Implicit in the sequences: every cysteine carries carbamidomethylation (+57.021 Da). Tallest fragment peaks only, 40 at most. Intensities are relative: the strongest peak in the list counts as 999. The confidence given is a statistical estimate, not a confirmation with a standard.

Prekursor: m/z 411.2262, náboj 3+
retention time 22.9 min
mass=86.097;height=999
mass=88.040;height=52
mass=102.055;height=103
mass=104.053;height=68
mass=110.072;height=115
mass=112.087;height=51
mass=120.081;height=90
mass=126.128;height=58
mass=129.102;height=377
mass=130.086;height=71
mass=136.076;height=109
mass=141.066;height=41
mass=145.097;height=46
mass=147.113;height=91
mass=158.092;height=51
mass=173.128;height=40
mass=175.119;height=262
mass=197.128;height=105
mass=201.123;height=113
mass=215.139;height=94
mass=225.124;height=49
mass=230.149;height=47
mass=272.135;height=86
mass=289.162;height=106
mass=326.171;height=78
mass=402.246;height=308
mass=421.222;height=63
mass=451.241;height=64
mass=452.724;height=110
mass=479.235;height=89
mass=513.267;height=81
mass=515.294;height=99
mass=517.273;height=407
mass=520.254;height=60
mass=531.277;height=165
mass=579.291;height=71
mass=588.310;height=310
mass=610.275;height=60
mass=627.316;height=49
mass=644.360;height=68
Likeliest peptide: ATKTEIADLNR - 0.99
Mods: none | Elemental formula: C51H90N16O19 | Monoisotopic mass: 1230.6568 Da | Precursor mass error: -0.0 ppm | Explained intensity: 59% | Observed mass: 1230.657 Da | Residues the ladder does not order: A1-E5
Peak assignments:
  175.119 y1
  289.162 y2
  402.246 y3
  517.273 y4
  588.310 y5
  531.277 b5
  644.360 b6
  158.092 y1-NH3
  272.135 y2-NH3
  513.267 b5-H2O
  145.097 a2
  230.149 TK internal
  86.097 L/I immonium
  88.040 D immonium
  102.055 E immonium
  112.087 R-NH3 immonium

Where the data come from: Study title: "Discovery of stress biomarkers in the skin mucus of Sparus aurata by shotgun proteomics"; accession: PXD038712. Species sampled: Sparus aurata. Conditions of this sample: material: skin mucus; treatment: hypoxia. Peptides were generated by digestion with trypsin. Note that the instrument was Q Exactive.